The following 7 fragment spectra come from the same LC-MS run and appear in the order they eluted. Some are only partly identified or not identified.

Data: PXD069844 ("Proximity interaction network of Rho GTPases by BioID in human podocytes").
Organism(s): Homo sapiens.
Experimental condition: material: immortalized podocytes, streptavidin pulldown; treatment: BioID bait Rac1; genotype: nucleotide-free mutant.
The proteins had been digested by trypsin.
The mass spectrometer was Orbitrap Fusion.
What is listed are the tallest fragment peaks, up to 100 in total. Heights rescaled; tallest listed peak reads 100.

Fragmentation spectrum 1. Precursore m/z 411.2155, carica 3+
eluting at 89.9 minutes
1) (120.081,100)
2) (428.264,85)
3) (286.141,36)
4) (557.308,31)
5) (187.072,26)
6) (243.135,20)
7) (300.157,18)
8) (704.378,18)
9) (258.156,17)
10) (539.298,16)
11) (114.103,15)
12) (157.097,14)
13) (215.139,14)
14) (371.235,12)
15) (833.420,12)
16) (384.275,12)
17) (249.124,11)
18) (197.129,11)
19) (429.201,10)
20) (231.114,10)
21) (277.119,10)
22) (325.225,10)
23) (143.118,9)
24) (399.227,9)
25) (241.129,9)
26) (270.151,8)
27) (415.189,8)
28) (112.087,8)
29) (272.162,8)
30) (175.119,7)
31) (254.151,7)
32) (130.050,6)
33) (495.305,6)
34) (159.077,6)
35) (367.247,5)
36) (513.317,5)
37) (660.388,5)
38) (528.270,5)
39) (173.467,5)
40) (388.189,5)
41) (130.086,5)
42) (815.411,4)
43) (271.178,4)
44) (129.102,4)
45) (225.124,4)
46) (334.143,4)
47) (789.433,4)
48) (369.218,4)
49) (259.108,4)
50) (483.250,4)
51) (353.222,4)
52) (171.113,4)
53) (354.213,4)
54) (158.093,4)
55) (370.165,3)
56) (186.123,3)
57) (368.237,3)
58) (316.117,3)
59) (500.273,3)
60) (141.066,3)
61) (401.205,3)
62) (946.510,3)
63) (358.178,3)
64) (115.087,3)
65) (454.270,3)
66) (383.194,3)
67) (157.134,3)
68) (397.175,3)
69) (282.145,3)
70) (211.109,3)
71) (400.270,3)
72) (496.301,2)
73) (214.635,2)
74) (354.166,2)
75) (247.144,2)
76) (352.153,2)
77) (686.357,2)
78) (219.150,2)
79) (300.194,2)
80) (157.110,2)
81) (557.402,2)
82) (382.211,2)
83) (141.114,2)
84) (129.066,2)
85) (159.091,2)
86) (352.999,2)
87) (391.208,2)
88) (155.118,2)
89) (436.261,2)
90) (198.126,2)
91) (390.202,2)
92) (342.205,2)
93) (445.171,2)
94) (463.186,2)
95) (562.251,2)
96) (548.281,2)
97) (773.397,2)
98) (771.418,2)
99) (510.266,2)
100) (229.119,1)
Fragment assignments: 704.378 y5; 833.420 y6; 946.510 y7; 286.141 b2; 399.227 b3; 528.270 b4; 130.086 y1-17; 815.411 y6-18; 129.102 a1; 371.235 a3; 500.273 a4
What it could be:
1. K[Formyl]ELEHYKEK (confidence 65%)
2. [Formyl]-KELEHYKEK (confidence 25%)

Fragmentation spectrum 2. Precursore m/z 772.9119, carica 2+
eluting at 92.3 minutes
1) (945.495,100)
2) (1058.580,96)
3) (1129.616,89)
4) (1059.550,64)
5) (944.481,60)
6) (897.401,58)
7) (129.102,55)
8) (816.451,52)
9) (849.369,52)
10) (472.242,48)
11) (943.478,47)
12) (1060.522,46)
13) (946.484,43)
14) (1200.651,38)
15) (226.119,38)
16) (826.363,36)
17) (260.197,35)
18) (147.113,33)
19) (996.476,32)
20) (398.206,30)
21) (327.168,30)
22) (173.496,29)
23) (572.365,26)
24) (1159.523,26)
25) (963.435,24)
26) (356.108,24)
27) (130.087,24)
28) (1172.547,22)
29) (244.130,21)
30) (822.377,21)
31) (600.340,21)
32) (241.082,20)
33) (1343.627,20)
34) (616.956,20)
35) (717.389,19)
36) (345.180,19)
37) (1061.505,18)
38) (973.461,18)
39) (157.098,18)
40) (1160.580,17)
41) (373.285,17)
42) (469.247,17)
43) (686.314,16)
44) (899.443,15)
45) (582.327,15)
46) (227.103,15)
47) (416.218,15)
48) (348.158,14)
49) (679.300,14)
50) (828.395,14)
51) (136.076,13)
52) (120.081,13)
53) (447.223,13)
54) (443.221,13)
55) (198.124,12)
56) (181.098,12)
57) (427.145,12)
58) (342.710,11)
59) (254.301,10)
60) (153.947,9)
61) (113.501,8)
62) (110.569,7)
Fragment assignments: 147.113 y1; 260.197 y2; 373.285 y3; 816.451 y7; 945.495 y8; 1058.580 y9; 1129.616 y10; 1200.651 y11; 157.098 b1; 244.130 b2; 345.180 b3; 416.218 b4; 600.340 b6; 973.461 b9; 1172.547 b11; 130.087 y1-17; 226.119 b2-18; 227.103 b2-17; 327.168 b3-18; 398.206 b4-18; 469.247 b5-18; 582.327 b6-18; 129.102 a1
What it could be:
1. [Formyl]-KSTAALEEDAQILK (confidence 80%)

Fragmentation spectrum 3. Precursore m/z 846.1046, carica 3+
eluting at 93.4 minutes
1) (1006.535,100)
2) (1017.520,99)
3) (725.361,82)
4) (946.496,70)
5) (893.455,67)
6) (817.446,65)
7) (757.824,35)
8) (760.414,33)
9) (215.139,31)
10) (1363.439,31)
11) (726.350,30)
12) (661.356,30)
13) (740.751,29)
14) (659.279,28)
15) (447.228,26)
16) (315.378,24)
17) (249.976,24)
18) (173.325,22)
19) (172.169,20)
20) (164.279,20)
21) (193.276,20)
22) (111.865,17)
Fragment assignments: 760.414 y8; 817.446 y9; 946.496 y10; 1017.520 y11; 725.361 b7; 893.455 b9; 447.228 b9^2+; 1006.535 b10; 215.139 int(IT)
What it could be:
1. [Formyl]-SPRPTSAPAITQGQVAEGGVLDASAK (confidence 30%)

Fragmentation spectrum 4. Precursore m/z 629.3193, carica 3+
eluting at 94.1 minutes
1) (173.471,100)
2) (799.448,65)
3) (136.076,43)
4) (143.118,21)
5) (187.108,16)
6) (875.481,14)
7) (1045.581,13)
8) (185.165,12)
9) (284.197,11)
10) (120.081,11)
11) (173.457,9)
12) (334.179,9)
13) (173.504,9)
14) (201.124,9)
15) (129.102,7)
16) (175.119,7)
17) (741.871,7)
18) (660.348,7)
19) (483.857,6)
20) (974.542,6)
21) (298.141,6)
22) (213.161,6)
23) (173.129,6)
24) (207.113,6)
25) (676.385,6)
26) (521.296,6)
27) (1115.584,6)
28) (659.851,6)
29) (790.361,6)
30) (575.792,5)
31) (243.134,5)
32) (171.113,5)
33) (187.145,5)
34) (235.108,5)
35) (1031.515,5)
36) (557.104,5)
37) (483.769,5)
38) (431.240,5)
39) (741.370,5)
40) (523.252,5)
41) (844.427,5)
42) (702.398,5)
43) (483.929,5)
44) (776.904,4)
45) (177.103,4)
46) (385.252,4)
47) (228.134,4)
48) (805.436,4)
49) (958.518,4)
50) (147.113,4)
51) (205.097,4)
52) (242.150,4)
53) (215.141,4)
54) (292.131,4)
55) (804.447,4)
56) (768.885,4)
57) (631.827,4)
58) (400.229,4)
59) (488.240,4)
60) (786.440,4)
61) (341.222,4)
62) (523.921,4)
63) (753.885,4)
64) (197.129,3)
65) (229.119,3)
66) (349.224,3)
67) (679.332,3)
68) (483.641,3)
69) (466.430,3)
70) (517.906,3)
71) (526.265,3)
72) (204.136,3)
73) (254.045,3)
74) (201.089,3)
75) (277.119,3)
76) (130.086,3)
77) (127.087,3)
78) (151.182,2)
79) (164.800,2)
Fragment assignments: 175.119 y1; 431.240 y3; 702.398 y6; 799.448 y7; 400.229 y7^2+; 659.851 y11^2+; 741.370 y12^2+; 776.904 y13^2+; 171.113 b2; 334.179 b3; 143.118 a2; 292.131 int(AYG); 120.081 immonium F; 136.076 immonium Y; 660.348 y11^2+ M+1; 741.871 y12^2+ M+1
What it could be:
1. GIYAYGFEK[Carboxymethyl]PSAIQQR (confidence 70%)

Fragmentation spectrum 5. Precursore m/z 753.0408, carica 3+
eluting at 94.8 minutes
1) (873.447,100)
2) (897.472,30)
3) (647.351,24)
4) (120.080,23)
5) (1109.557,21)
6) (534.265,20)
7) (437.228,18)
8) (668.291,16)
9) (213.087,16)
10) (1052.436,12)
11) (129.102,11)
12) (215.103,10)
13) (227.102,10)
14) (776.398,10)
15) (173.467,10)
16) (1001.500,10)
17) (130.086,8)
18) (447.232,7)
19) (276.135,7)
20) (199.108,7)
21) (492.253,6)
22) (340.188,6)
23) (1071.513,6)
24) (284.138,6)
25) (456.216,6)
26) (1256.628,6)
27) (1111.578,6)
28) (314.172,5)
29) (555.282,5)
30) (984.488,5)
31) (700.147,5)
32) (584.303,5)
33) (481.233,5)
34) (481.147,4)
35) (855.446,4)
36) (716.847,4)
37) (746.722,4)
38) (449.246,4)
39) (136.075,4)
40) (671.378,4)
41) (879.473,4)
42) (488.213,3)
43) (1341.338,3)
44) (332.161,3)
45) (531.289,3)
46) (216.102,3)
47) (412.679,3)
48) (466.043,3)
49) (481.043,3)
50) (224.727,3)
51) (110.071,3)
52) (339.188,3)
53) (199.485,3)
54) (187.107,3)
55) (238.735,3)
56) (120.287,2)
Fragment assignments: no ion series assigned
What it could be: unassigned

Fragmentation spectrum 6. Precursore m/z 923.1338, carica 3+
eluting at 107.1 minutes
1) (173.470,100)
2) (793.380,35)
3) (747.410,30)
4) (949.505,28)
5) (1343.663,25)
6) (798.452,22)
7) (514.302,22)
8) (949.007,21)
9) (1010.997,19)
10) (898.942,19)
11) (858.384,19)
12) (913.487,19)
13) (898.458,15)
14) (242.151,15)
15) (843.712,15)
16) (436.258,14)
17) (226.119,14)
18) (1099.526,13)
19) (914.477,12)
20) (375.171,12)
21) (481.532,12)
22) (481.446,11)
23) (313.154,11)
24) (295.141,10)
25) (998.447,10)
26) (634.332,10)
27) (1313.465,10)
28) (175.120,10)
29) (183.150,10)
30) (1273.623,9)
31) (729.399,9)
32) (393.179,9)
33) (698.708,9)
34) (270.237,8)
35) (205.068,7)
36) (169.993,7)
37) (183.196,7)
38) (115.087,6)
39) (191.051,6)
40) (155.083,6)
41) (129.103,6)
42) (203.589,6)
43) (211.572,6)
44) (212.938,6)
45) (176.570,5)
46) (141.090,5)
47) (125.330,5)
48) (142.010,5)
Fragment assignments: 175.120 y1; 514.302 y4; 798.452 y7; 913.487 y8; 1099.526 y10; 1273.623 y12; 793.380 y15^2+; 898.458 y17^2+; 1010.997 y19^2+; 242.151 b2; 634.332 b5; 747.410 b6; 729.399 b6-18; 295.141 int(PSQ-18); 313.154 int(PSQ); 375.171 int(QYT-18); 393.179 int(QYT); 436.258 int(IPQP)
What it could be:
1. IQYTQIPQPLPSQSSGEN[Deamidated]GVQPLER (confidence 90%)

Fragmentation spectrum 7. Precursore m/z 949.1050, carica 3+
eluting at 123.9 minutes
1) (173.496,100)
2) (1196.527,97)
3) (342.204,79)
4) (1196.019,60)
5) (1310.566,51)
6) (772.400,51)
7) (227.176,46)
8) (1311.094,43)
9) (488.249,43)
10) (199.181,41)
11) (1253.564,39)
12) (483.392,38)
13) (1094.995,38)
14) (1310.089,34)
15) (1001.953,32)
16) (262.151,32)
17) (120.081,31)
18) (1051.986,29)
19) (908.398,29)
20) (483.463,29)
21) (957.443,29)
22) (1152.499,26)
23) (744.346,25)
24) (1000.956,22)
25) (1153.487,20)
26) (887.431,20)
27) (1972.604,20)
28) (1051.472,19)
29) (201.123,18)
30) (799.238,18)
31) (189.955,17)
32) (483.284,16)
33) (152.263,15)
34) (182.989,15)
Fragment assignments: 262.151 y2; 488.249 y4; 772.400 y7; 887.431 y8; 957.443 y18^2+; 1000.956 y19^2+; 1051.472 y20^2+; 1094.995 y21^2+; 1152.499 y22^2+; 1196.019 y23^2+; 1310.089 y25^2+; 227.176 b2; 342.204 b3; 199.181 a2; 201.123 int(LS); 120.081 immonium F; 1196.527 y23^2+ M+1
What it could be:
1. LLDLSDSTSVASFPSADETDGNLPESR and a sodium ion in place of a proton (+21.982 Da), position not fixed by the fragments (confidence 40%)